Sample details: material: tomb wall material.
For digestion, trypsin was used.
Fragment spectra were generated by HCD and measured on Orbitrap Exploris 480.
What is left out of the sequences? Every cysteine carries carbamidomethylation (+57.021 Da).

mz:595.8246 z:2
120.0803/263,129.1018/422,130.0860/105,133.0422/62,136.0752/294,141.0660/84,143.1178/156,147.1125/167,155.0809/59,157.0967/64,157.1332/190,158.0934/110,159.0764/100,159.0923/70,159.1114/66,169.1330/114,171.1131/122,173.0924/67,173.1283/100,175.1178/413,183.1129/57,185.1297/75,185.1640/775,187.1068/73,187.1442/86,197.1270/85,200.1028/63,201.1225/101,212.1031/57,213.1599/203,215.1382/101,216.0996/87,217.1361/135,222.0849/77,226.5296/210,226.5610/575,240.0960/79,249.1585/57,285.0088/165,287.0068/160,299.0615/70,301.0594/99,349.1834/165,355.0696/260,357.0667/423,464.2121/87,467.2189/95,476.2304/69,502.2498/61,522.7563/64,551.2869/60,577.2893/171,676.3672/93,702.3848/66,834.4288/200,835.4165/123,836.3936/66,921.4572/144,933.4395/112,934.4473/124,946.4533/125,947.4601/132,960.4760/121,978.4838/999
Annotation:
175.1178	y1 +R
349.1834	y3 +SS
464.2121	y4 +D
577.2893	y5 +L
676.3672	y6 +V
834.4288	y8 +GT
921.4572	y9 +S
978.4838	y10 +G
213.1599	b2 +VI
158.0934	y1-NH3
960.4760	y10-H2O
185.1640	a2
Best match: VIGSGTVLDSSR, probability 50%; alternatively VLGSGTVLDSSR, probability 50%